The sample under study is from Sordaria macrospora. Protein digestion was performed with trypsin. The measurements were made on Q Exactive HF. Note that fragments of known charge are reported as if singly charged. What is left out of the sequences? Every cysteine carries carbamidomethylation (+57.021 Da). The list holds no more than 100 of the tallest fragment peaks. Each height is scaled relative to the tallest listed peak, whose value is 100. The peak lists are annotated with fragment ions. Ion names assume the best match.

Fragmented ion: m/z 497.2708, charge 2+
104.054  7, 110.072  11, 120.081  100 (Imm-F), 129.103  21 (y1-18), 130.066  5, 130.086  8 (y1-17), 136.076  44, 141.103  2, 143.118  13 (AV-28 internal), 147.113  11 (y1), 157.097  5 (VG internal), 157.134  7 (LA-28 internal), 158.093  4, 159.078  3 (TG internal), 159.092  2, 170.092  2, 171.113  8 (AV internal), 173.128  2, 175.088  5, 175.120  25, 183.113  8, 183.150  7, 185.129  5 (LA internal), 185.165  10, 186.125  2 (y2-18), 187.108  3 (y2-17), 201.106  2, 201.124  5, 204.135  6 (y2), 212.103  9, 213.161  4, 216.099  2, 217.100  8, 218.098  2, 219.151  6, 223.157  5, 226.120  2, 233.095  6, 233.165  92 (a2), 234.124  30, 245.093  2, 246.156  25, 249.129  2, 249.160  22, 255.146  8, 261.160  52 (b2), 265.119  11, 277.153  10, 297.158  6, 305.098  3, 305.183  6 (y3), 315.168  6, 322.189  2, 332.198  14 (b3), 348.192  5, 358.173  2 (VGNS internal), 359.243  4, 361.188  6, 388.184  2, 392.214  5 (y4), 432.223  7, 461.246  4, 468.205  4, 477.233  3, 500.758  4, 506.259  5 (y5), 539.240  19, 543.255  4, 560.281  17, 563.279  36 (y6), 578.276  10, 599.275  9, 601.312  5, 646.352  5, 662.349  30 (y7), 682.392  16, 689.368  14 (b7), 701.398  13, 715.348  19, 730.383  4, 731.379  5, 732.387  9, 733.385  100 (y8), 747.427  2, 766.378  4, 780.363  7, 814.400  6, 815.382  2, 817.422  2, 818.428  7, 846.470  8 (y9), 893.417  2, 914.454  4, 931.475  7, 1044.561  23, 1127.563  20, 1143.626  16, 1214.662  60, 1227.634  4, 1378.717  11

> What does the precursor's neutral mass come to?
992.527 Da, from (m/z − 1.00728) × 2.

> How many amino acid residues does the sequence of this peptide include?
10 residues.

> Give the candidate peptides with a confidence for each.
1. FLAVGNSTGK: 99%